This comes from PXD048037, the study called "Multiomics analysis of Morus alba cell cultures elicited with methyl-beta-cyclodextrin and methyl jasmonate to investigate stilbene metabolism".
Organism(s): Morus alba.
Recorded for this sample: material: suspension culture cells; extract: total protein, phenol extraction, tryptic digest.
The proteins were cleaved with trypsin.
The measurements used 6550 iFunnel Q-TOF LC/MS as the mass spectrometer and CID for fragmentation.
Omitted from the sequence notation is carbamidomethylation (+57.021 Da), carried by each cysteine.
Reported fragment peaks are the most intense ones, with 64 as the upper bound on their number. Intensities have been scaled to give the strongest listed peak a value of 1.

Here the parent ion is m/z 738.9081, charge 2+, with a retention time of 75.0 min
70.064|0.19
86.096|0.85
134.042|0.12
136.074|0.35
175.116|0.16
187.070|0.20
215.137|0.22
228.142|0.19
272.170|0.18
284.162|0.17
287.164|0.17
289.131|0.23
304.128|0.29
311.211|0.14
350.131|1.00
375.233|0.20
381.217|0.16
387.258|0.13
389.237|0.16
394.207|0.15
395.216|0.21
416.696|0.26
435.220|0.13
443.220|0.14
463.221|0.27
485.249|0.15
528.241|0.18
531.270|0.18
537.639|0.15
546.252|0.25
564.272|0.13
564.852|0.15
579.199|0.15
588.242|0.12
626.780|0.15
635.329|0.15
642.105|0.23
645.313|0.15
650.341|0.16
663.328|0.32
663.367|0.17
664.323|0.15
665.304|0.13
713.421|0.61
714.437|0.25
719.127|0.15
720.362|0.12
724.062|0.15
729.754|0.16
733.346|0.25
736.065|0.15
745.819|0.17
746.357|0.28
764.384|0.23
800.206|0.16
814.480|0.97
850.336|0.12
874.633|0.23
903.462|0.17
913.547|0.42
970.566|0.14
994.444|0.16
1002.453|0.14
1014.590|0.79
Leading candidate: EGYITVTPLGAISR
How sure: 98%
Modifications: none | Monoisotopic mass: 1475.7984 Da | Mass error: +2.2 ppm | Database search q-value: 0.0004 | From protein: 5'-nucleotidase surE (L484_004451, W9QLZ8) | Precursor neutral mass: 1475.802 Da
Ion assignments:
70.064|0.19 immonium P
86.096|0.85 immonium L/I
134.042|0.12 ?
136.074|0.35 immonium Y
175.116|0.16 y1
187.070|0.20 b2
215.137|0.22 int(IT)
228.142|0.19 ?
272.170|0.18 ?
284.162|0.17 ?
287.164|0.17 ?
289.131|0.23 ?
304.128|0.29 ?
311.211|0.14 ?
350.131|1.00 b3
375.233|0.20 y3
381.217|0.16 ?
387.258|0.13 ?
389.237|0.16 ?
394.207|0.15 ?
395.216|0.21 ?
416.696|0.26 ?
435.220|0.13 a4
443.220|0.14 ?
463.221|0.27 b4
485.249|0.15 ?
528.241|0.18 ?
531.270|0.18 ?
537.639|0.15 ?
546.252|0.25 b5-H2O
564.272|0.13 b5
564.852|0.15 ?
579.199|0.15 ?
588.242|0.12 ?
626.780|0.15 ?
635.329|0.15 ?
642.105|0.23 ?
645.313|0.15 b6-H2O
650.341|0.16 ?
663.328|0.32 b6
663.367|0.17 ?
664.323|0.15 ?
665.304|0.13 ?
713.421|0.61 y7
714.437|0.25 ?
719.127|0.15 ?
720.362|0.12 ?
724.062|0.15 ?
729.754|0.16 ?
733.346|0.25 ?
736.065|0.15 ?
745.819|0.17 ?
746.357|0.28 b7-H2O
764.384|0.23 b7
800.206|0.16 ?
814.480|0.97 y8
850.336|0.12 ?
874.633|0.23 ?
903.462|0.17 ?
913.547|0.42 y9
970.566|0.14 ?
994.444|0.16 ?
1002.453|0.14 ?
1014.590|0.79 y10